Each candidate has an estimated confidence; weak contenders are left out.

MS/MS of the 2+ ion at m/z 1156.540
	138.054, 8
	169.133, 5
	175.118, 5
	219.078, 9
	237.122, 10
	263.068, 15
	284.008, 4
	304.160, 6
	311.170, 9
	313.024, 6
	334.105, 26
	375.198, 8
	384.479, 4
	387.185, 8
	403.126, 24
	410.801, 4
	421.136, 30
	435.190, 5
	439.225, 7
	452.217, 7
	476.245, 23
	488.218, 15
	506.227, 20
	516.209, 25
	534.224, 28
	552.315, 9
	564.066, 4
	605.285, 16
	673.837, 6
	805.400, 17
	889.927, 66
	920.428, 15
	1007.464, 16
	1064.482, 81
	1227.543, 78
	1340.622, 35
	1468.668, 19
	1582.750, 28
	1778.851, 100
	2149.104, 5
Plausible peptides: {"AM(+15.99)DSLPVNQLYGSDSLETAER": "confident"}
Protein match: Thioredoxin domain-containing protein 3 (NME8, Q8N427)
Location: 422-442
Identified fragments:
175.12,y1
304.16,y2
375.20,y3
476.25,y4
605.29,y5
805.40,y7
920.43,y8
1007.46,y9
1064.48,y10
1227.54,y11
1340.62,y12
1468.67,y13
1582.75,y14
1778.85,y16
889.93,y16²⁺
219.08,b2
334.11,b3
421.14,b4
534.22,b5
403.13,b4-H2O
516.21,b5-H2O
506.23,a5
263.07,internal M(+15.99)D
311.17,internal PVN
439.23,internal PVNQ
552.32,internal PVNQL

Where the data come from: The sample analysed here came from Homo sapiens. Peptide fragmentation: HCD.